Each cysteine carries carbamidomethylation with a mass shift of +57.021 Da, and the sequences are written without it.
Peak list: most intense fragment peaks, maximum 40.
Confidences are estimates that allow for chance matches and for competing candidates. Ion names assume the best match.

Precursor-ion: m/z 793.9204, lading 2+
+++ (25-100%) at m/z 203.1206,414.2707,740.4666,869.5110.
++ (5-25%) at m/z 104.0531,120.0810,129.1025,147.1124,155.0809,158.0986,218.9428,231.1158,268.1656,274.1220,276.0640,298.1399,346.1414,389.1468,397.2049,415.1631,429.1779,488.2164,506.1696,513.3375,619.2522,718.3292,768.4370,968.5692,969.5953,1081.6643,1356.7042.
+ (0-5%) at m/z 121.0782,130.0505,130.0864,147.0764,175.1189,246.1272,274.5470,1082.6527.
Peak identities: 147.1124: y1, 414.2707: y4, 513.3375: y5, 740.4666: y8, 869.5110: y9, 968.5692: y10, 1081.6643: y11, 1356.7042: y13, 231.1158: b2, 346.1414: b3, 506.1696: b4, 619.2522: b5, 718.3292: b6, 129.1025: y1-H2O, 130.0864: y1-NH3, 203.1206: a2, 155.0809: internal-PG, 246.1272: internal-CL-CO, 268.1656: internal-PGI, 274.1220: internal-CL, 276.0640: internal-DC, 389.1468: internal-DCL, 488.2164: internal-VDCL, 104.0531: Imm-M
Peptide: MVDCLVEGGIVPGIK [high]
Modified residues: only the fixed ones | Calculated monoisotopic mass: 1585.8208 Da | Matched intensity: 82% | Stretches of unproven order: M1-V2, G8-I10, P12-I14

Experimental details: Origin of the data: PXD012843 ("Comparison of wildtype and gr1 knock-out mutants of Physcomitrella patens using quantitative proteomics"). Species sampled: Physcomitrium patens. Sample details: material: protonema; treatment: high light; time: 1 h; mixed genotypes: wild type background (plastid roGFP2 sensor line) and gr1 knockout. Proteolysis: trypsin. Fragmentation was carried out by HCD, with Q Exactive as the instrument.